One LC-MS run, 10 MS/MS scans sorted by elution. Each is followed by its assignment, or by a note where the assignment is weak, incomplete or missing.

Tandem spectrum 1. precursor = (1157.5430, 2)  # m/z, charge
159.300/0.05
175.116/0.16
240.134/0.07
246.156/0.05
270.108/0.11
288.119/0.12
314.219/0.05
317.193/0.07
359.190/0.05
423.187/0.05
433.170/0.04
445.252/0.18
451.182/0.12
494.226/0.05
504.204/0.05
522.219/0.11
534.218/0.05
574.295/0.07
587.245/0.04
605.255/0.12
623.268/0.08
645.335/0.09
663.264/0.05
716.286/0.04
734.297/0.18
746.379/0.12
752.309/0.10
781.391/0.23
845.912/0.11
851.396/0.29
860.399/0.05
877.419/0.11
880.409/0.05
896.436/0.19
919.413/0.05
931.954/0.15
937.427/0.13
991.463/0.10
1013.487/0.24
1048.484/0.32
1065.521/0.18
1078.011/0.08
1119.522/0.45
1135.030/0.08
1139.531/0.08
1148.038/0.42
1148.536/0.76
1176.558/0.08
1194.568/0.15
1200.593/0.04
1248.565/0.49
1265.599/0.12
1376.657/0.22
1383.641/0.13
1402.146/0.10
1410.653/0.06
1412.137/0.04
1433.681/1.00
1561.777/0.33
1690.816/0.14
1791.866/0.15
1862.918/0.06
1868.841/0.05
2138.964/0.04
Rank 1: unassigned
Observed mass: 2313.071 Da

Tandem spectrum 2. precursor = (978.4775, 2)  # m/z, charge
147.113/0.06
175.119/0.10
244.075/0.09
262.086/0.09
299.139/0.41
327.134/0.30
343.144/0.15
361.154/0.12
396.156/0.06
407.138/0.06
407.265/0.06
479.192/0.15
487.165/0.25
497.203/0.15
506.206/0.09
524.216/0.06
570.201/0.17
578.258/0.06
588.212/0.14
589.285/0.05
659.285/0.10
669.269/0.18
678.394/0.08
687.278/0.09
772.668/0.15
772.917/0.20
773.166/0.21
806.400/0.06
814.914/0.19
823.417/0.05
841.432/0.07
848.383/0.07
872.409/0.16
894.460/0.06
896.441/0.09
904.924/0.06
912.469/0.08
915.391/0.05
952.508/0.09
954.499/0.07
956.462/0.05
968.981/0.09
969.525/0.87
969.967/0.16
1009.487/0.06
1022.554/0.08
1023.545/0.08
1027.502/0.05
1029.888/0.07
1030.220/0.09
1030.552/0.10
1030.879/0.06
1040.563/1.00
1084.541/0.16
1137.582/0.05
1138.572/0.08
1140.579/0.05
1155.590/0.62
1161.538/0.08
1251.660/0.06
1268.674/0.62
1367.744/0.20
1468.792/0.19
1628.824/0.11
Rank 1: YYC(cam)TVIDAPGHRDFIK isolated at M+1 90%
Molecular formula: C89H131N23O25S
Bonds covered: 12 of 15
Observed mass: 1954.940 Da (M+1 peak)
Fragment annotation:
147.113/0.06 "y1"
175.119/0.10 "?"
244.075/0.09 "internal-C(cam)T-18"
262.086/0.09 "internal-C(cam)T"
299.139/0.41 "a2"
327.134/0.30 "b2"
343.144/0.15 "internal-C(cam)TV-18"
361.154/0.12 "internal-C(cam)TV"
396.156/0.06 "?"
407.138/0.06 "?"
407.265/0.06 "y3"
479.192/0.15 "?"
487.165/0.25 "b3"
497.203/0.15 "?"
506.206/0.09 "?"
524.216/0.06 "internal-YC(cam)TV"
570.201/0.17 "b4-18"
578.258/0.06 "?"
588.212/0.14 "b4"
589.285/0.05 "?"
659.285/0.10 "a5"
669.269/0.18 "b5-18"
678.394/0.08 "y5"
687.278/0.09 "b5"
772.668/0.15 "?"
772.917/0.20 "?"
773.166/0.21 "?"
806.400/0.06 "y14-17^2+"
814.914/0.19 "y14^2+"
823.417/0.05 "?"
841.432/0.07 "?"
848.383/0.07 "b14^2+"
872.409/0.16 "?"
894.460/0.06 "?"
896.441/0.09 "y15^2+"
904.924/0.06 "b15^2+"
912.469/0.08 "?"
915.391/0.05 "b7"
952.508/0.09 "y8-17"
954.499/0.07 "?"
956.462/0.05 "?"
968.981/0.09 "p-18^2+"
969.525/0.87 "y8"
969.967/0.16 "?"
1009.487/0.06 "?"
1022.554/0.08 "y9-18"
1023.545/0.08 "y9-17"
1027.502/0.05 "?"
1029.888/0.07 "?"
1030.220/0.09 "?"
1030.552/0.10 "?"
1030.879/0.06 "?"
1040.563/1.00 "y9"
1084.541/0.16 "?"
1137.582/0.05 "y10-18"
1138.572/0.08 "y10-17"
1140.579/0.05 "?"
1155.590/0.62 "y10"
1161.538/0.08 "?"
1251.660/0.06 "?"
1268.674/0.62 "y11"
1367.744/0.20 "y12"
1468.792/0.19 "y13"
1628.824/0.11 "y14"

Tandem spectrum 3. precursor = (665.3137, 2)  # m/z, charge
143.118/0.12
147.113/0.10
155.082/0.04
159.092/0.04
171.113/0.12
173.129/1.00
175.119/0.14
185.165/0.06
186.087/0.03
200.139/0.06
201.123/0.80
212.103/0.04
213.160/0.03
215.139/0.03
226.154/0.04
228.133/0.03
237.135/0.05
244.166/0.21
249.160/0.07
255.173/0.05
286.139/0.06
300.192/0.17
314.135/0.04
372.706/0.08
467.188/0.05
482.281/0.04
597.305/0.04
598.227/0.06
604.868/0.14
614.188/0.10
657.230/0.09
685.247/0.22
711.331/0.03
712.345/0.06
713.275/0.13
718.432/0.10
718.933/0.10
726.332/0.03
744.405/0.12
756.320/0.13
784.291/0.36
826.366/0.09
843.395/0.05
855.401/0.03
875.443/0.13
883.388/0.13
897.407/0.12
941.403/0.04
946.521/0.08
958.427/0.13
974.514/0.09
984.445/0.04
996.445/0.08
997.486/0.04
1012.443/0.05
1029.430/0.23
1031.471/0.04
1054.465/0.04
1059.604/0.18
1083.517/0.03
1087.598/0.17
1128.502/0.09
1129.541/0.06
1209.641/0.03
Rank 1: not identified
Observed mass: 1328.613 Da

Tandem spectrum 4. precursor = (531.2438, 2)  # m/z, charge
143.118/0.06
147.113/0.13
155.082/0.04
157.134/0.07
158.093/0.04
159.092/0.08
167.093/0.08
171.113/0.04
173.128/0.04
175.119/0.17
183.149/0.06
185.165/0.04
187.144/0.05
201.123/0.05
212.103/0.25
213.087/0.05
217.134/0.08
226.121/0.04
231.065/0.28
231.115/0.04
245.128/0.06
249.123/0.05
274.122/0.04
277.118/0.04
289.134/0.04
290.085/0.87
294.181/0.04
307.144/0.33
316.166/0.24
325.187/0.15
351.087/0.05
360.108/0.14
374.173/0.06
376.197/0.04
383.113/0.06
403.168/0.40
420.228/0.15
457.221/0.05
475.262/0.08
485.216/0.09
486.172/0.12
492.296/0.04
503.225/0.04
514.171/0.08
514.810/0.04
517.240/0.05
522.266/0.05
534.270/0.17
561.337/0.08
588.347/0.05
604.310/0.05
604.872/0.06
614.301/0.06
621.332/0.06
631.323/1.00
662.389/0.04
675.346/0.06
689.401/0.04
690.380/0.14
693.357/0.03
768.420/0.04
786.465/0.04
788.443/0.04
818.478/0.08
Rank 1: unidentified
Observed mass: 1060.473 Da

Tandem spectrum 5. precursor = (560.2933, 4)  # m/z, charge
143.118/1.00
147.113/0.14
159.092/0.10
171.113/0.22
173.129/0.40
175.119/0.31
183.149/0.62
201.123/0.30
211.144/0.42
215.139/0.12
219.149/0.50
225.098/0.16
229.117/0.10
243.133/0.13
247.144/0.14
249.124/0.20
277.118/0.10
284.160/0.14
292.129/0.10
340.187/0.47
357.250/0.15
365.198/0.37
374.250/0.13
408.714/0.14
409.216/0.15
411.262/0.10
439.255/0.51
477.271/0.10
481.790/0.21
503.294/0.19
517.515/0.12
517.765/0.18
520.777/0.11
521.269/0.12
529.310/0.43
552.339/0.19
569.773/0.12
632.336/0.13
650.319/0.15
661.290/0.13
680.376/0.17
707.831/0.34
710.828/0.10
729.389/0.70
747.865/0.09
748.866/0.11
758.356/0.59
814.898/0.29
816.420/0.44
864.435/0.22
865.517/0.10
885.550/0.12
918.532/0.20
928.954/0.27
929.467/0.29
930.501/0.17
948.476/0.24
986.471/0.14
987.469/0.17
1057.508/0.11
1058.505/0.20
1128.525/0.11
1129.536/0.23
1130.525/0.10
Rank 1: no reliable match
Observed mass: 2237.144 Da

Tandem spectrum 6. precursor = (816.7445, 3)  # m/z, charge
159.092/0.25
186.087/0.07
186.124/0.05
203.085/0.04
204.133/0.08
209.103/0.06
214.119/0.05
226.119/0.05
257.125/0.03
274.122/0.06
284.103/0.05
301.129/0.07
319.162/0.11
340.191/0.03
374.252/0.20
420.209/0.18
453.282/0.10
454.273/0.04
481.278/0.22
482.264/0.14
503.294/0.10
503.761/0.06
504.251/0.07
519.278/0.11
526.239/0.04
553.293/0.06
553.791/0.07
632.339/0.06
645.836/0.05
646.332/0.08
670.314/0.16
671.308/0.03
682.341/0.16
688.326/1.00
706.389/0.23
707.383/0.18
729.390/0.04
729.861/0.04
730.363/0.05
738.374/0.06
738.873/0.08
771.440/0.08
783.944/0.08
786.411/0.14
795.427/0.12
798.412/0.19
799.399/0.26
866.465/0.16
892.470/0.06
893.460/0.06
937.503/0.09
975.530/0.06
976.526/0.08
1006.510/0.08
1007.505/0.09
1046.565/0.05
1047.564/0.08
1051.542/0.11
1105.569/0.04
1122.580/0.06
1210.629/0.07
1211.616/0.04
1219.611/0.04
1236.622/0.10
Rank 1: no peptide assigned
Observed mass: 2447.212 Da

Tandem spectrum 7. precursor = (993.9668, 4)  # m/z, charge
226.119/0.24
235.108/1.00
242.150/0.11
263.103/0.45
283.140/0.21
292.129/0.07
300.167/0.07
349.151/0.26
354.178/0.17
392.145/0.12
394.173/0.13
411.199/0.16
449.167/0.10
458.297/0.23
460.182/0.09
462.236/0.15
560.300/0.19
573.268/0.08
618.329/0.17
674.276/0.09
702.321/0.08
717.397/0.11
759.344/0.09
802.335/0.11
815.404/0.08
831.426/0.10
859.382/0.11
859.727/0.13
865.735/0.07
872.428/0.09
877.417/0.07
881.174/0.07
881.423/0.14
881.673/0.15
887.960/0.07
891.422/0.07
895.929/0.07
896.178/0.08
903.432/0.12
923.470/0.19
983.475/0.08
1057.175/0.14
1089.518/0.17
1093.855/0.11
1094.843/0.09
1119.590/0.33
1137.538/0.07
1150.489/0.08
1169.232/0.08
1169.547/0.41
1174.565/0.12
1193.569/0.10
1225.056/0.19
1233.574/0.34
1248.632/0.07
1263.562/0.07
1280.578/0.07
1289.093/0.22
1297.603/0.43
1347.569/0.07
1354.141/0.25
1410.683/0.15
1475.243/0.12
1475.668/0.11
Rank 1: no confident match
Observed mass: 3971.838 Da

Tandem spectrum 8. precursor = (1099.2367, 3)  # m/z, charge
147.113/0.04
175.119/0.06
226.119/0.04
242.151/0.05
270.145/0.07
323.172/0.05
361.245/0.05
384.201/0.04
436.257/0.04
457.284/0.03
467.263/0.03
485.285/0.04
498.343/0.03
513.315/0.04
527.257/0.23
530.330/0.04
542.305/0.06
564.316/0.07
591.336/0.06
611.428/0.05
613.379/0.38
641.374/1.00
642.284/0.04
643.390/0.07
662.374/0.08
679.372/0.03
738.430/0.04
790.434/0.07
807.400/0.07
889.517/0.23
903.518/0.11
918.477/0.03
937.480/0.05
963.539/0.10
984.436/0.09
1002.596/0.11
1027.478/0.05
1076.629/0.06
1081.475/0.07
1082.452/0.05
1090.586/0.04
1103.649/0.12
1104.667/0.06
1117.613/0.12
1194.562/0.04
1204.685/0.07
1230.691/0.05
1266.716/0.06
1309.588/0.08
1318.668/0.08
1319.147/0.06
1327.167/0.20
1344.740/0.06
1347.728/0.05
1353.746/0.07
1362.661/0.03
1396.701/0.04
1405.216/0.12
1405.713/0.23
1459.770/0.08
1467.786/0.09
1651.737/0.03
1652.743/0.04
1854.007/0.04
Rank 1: unknown
Observed mass: 3294.688 Da

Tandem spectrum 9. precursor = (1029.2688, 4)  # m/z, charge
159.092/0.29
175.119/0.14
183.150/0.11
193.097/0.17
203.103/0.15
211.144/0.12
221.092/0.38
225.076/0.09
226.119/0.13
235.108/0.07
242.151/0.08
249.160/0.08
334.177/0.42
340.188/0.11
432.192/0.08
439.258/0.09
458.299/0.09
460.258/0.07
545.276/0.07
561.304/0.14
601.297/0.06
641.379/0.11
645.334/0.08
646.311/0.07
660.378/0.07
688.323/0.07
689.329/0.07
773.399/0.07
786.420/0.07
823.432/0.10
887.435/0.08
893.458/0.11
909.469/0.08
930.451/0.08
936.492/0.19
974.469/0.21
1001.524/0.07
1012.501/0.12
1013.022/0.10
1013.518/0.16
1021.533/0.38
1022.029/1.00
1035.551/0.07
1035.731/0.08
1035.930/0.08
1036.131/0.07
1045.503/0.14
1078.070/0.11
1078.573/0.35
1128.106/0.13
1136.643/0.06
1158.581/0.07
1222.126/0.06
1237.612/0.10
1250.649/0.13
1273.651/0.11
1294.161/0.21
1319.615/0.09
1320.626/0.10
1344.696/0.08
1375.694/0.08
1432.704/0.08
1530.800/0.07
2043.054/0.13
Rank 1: no confident match
Observed mass: 4113.046 Da

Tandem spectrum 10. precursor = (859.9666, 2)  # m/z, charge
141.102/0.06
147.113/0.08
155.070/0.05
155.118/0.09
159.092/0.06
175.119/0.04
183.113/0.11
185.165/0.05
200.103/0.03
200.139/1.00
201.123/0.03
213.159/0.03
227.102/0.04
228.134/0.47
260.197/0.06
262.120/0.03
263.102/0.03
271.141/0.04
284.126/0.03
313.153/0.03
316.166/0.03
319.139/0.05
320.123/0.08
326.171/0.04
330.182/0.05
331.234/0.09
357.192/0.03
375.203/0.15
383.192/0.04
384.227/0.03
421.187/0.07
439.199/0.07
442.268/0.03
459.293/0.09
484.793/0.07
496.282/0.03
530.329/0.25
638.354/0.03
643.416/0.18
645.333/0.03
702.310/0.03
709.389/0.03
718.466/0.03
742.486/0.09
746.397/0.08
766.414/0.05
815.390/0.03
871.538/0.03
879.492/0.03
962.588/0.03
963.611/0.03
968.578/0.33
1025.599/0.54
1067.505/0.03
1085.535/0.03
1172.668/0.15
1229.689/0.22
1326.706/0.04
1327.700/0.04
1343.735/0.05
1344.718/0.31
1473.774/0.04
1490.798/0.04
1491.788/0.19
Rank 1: NIFNGFGPEVIAQALK isolated at M+1 90%
Molecular formula: C80H124N20O22
Bonds covered: 13 of 15
Observed mass: 1717.919 Da (M+1 peak)
Fragment annotation:
141.102/0.06 "?"
147.113/0.08 "y1"
155.070/0.05 "?"
155.118/0.09 "?"
159.092/0.06 "?"
175.119/0.04 "?"
183.113/0.11 "?"
185.165/0.05 "internal-VI-28"
200.103/0.03 "internal-AQ"
200.139/1.00 "a2"
201.123/0.03 "?"
213.159/0.03 "internal-VI"
227.102/0.04 "internal-PE"
228.134/0.47 "b2"
260.197/0.06 "y2"
262.120/0.03 "internal-FN"
263.102/0.03 "?"
271.141/0.04 "internal-AQA"
284.126/0.03 "internal-GPE"
313.153/0.03 "?"
316.166/0.03 "?"
319.139/0.05 "internal-FNG"
320.123/0.08 "?"
326.171/0.04 "internal-PEV"
330.182/0.05 "?"
331.234/0.09 "y3"
357.192/0.03 "b3-18"
375.203/0.15 "b3"
383.192/0.04 "internal-GPEV"
384.227/0.03 "internal-IAQA"
421.187/0.07 "?"
439.199/0.07 "?"
442.268/0.03 "y4-17"
459.293/0.09 "y4"
484.793/0.07 "y9^2+"
496.282/0.03 "?"
530.329/0.25 "y5"
638.354/0.03 "internal-PEVIAQ"
643.416/0.18 "y6"
645.333/0.03 "?"
702.310/0.03 "?"
709.389/0.03 "?"
718.466/0.03 "?"
742.486/0.09 "y7"
746.397/0.08 "?"
766.414/0.05 "?"
815.390/0.03 "?"
871.538/0.03 "?"
879.492/0.03 "?"
962.588/0.03 "?"
963.611/0.03 "?"
968.578/0.33 "y9"
1025.599/0.54 "y10"
1067.505/0.03 "?"
1085.535/0.03 "?"
1172.668/0.15 "y11"
1229.689/0.22 "y12"
1326.706/0.04 "y13-17"
1327.700/0.04 "y13-17 M+1"
1343.735/0.05 "y13"
1344.718/0.31 "?"
1473.774/0.04 "y14-17"
1490.798/0.04 "y14"
1491.788/0.19 "?"

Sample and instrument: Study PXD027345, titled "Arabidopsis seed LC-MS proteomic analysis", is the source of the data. The sample analysed here came from Arabidopsis thaliana. Sample details: strain: Columbia-0; material: germinating seeds; genotype: wild type; extract: total protein, chloroform/methanol precipitation, tryptic digest. Protease for the digest: trypsin. Instrument: Q Exactive HF; fragmentation: HCD.